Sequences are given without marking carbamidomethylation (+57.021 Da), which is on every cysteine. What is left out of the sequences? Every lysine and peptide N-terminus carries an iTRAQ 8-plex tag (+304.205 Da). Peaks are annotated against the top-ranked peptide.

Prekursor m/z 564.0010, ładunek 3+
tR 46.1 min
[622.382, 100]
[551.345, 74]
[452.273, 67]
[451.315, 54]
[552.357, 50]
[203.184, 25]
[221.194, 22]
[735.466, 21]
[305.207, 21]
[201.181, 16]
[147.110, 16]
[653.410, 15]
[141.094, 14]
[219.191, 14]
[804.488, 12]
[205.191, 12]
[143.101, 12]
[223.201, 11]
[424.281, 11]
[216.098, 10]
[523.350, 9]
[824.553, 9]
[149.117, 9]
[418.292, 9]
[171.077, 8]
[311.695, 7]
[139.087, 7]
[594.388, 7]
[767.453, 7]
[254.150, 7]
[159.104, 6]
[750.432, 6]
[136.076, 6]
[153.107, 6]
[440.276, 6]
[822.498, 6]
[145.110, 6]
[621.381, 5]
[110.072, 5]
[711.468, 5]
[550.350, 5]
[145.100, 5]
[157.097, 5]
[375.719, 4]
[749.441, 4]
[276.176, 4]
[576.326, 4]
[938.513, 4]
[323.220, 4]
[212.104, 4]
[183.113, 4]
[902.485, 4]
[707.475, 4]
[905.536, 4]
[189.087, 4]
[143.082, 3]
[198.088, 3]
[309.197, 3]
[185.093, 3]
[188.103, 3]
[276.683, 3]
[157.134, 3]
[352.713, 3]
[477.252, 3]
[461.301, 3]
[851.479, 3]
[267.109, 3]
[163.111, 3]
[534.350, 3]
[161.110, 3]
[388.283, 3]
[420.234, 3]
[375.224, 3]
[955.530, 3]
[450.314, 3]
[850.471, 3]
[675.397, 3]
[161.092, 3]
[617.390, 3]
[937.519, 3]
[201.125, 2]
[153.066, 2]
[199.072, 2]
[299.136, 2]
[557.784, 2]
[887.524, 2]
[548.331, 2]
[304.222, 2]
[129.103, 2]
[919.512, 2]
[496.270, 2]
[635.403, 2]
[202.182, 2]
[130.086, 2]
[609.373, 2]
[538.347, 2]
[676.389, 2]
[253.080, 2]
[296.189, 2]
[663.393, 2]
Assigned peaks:
  451.315 y1 +K
  552.357 y2 +T
  276.683 y2(2+)
  653.410 y3 +T
  767.453 y4 +N
  955.530 y6 +ST
  452.273 b1 +F
  551.345 b2 +V
  622.382 b3 +A
  735.466 b4 +L
  822.498 b5 +S
  534.350 y2-H2O
  635.403 y3-H2O
  749.441 y4-H2O
  750.432 y4-NH3
  375.224 y4-H2O(2+)
  375.719 y4-NH3(2+)
  851.479 y5-NH3
  937.519 y6-H2O
  804.488 b5-H2O
  905.536 b6-H2O
  424.281 a1
  523.350 a2
  594.388 a3
  707.475 a4
  161.092 int(ST-CO)
  171.077 int(ST-H2O)
  188.103 int(TN-CO)
  189.087 int(ST)
  198.088 int(TN-H2O)
  216.098 int(TN)
Matches: {"FVALSTNTTK": 0.99}
Elemental formula: C62[13C]14H128N18[15N]2O22; Monoisotopic mass: 1688.9922 Da; Error: -6.5 ppm; Precursor neutral mass: 1688.981 Da; Specificity: one end was not made by the enzyme; Residues the ladder does not order: none

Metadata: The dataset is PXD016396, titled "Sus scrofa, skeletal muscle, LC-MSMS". Origin (species): Sus scrofa domesticus. The peptides come from proteins digested with trypsin. Instrument = Orbitrap Fusion; fragmentation = HCD.